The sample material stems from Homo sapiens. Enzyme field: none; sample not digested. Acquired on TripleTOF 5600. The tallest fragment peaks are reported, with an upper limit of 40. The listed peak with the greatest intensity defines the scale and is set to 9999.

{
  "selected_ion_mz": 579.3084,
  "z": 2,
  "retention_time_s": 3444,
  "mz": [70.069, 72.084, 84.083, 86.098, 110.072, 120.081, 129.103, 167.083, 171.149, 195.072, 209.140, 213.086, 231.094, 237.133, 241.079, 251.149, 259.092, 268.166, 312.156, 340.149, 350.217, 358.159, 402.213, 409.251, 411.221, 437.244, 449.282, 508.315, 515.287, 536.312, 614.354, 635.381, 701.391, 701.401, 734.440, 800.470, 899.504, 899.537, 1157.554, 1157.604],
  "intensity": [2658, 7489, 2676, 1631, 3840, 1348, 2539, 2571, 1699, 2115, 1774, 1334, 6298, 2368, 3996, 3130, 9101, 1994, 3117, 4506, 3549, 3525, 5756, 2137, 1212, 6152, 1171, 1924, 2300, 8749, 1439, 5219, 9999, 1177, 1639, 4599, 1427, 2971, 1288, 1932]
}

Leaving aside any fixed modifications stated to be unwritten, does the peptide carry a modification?
No modifications to list.

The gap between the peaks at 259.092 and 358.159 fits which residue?
Between the peaks lies a gap of 99.067, matching valine (V), for which the residue mass is 99.068.

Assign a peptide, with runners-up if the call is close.
EEVVSVLHVF
ID confidence: 0.99
Alternatives: none found

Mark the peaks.
402.213 y3, 614.354 y5, 701.401 y6, 800.470 y7, 899.537 y8, 259.092 b2, 358.159 b3, 241.079 b2-H2O, 340.149 b3-H2O, 231.094 a2, 350.217 internal-VLH, 86.098 imm. L/I, 110.072 imm. H, 120.081 imm. F

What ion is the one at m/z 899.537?
m/z 899.537 is due to y8, that is, the last 8 residues (VVSVLHVF), charge 1+.

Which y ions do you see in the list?
y3, y5, y6, y7 and y8.